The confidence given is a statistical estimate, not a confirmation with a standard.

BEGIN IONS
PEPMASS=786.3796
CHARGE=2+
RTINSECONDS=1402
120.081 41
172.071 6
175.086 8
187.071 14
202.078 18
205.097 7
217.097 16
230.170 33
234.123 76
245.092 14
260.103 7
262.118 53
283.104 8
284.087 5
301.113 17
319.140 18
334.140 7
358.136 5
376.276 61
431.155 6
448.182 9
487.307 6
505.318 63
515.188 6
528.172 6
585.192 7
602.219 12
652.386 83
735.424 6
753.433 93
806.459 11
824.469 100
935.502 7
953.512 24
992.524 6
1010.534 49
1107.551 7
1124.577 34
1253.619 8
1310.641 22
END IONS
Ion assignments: 376.276 y1 +K[+229.1629], 505.318 y2 +E, 652.386 y3 +F, 753.433 y4 +T, 824.469 y5 +A, 953.512 y6 +E, 1010.534 y7 +G, 1124.577 y8 +N, 1253.619 y9 +E, 1310.641 y10 +G, 262.118 b2 +NF, 319.140 b3 +G, 448.182 b4 +E, 487.307 y2-H2O, 735.424 y4-H2O, 806.459 y5-H2O, 935.502 y6-H2O, 992.524 y7-H2O, 1107.551 y8-NH3, 245.092 b2-NH3, 431.155 b4-NH3, 602.219 b6-NH3, 234.123 a2, 172.071 int NG, 187.071 int GE, 205.097 int FG, 283.104 int GEN-H2O, 301.113 int GEN, 334.140 int FGE, 358.136 int GENG, 120.081 imm. F, 230.170 whole tag
Leading candidate: NFGENGEATFEK[+229.1629] [99%]
Calculated mass: 1570.7466 Da
Error: -1.3 ppm
Observed mass: 1570.745 Da
Stretches of unproven order: N1-F2

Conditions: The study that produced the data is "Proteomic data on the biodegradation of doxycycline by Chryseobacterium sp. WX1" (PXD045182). Biological source: Chryseobacterium sp. P567. Sample conditions: strain: WX1; material: cells; time: 24 h; medium: doxycycline degradation medium. Peptides were produced with trypsin as the protease. Acquired on Orbitrap Exploris 480 with HCD.